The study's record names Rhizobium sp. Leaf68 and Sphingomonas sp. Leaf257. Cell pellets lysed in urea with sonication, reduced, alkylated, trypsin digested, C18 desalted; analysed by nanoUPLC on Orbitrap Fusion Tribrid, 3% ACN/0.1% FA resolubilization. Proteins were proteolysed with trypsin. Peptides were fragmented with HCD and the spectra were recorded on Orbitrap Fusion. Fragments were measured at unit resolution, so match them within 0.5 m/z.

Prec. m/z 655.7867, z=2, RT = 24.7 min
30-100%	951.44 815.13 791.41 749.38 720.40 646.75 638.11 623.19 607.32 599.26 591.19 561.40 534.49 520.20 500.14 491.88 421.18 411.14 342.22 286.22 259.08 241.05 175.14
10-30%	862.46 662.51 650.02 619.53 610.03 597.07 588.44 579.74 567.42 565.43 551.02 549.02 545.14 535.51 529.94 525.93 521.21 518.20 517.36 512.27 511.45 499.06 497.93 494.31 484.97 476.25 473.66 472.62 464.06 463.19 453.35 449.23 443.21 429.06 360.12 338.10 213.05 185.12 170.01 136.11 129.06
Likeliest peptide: (+43.01)-GSATC(+57.02)ALSGSNDK
Confidence in the match: 85%
Runners-up: none in contention
Molecular formula: C49H83N17O23S; Monoisotopic mass: 1309.5568 Da; Backbone bonds with an ion: 6 of 12; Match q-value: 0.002; Residues the ladder does not order: G1-A3, S8-G9, S10-K13
Matched peaks: 607.32 y6; 520.20 b5 or y5; 791.41 y8; 646.75 p-H2O(2+); 720.40 y7; 259.08 b3; 241.05 b3-H2O; 591.19 b6; 342.22 b4-H2O; 951.44 y9; 463.19 y4; 170.01 b2-H2O; 360.12 b4; 129.06 y1-H2O; 476.25 y9(2+)